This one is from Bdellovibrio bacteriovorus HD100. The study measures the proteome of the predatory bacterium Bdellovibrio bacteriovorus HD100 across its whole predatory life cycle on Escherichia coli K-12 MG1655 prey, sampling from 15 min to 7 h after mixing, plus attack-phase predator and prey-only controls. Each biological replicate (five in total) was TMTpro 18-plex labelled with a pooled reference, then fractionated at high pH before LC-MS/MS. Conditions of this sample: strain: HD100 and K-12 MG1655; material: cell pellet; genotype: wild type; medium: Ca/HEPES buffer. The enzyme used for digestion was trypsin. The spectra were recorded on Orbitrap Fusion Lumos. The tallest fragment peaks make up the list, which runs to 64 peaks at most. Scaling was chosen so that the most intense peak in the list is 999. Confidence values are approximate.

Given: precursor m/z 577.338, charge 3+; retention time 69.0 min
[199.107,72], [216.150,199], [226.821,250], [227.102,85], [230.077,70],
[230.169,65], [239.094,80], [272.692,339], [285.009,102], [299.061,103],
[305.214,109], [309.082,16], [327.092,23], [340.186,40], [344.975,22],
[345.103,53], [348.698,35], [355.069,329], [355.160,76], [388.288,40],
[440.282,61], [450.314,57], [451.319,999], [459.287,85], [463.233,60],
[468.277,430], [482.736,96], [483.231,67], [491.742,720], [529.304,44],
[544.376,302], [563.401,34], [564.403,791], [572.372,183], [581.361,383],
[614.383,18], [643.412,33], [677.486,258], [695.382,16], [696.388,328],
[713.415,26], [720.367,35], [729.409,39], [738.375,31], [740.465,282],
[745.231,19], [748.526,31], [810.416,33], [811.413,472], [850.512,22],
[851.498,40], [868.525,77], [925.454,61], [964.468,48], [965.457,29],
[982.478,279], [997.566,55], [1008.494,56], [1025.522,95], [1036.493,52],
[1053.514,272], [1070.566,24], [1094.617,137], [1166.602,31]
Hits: {"[+304.2071]-YIDDNGALLK[+304.2071]": "99%"}
Modified residues: a TMTpro tag on the N-terminus and a TMTpro tag on K10
Formula: C66[13C]14H130N14[15N]4O23
Matched intensity: 52%
Protein match: D-alanine--D-alanine ligase (ddl, Q6MQ94)
Annotation: 451.319: y_1, 564.403: y_2, 811.413: b_4, 468.277: b_1, 581.361: b_2, 696.388: b_3, 982.478: b_6, 1053.514: b_7, 677.486: y_3, 305.214: cleaved tag, 1025.522: a_7, 230.077: int DN, 925.454: b_5, 440.282: a_1, 345.103: int DDN, 1036.493: b_7-NH3, 964.468: b_6-H2O, 1166.602: b_8, 748.526: y_4, 965.457: b_6-NH3